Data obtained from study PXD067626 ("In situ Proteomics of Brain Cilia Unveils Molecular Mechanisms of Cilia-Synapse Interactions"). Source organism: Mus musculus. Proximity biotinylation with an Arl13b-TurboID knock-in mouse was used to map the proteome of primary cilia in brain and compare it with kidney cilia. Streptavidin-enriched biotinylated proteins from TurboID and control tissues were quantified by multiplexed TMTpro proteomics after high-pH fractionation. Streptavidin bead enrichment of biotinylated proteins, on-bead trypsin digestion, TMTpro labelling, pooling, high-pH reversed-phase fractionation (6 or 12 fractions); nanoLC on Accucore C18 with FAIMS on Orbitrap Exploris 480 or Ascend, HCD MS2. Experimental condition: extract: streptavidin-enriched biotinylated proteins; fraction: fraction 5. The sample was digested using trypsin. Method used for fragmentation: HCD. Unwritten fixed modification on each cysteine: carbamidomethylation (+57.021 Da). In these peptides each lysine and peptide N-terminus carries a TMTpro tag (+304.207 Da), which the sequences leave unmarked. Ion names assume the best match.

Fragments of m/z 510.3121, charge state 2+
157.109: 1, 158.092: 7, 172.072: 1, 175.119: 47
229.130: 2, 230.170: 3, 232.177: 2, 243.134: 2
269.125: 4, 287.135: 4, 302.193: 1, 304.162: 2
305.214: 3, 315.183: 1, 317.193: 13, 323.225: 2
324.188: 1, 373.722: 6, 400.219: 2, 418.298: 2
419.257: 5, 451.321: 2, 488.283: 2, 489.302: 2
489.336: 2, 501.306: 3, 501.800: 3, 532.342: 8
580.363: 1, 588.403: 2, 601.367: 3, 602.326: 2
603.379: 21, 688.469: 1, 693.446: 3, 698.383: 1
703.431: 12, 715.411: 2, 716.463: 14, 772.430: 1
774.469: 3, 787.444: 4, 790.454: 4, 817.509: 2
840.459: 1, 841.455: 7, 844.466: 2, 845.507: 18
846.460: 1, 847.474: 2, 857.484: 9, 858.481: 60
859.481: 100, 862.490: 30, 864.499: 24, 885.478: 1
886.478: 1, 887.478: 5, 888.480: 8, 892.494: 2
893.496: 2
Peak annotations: 175.119 is y1+; 317.193 is y3+; 602.326 is y6+; 418.298 is b1+; 489.336 is b2+; 588.403 is b3+; 703.431 is b4+; 774.469 is b5+; 845.507 is b6+; 157.109 is y1-H2O+; 158.092 is y1-NH3+; 229.130 is y2-NH3+; 817.509 is a6+; 501.306 is precursor-H2O++; 501.800 is precursor-NH3++; 305.214 is whole tag
Interpretation: LAVDAAR [0.90]; AIVDAAR [0.05]
More than one peptide fits the precursor and some of the fragments.
Modified residues: only the fixed ones
Chemical formula: C38[13C]7H79N11[15N]2O13
Monoisotopic mass: 1018.6096 Da
Intensity explained: 25%
Bonds covered: 6 of 6
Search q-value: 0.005
From protein: Methylmalonyl-CoA mutase, mitochondrial (Mmut, P16332)
Measured neutral mass: 1018.610 Da
Cleavage: one end was not made by the enzyme
Stretches of unproven order: none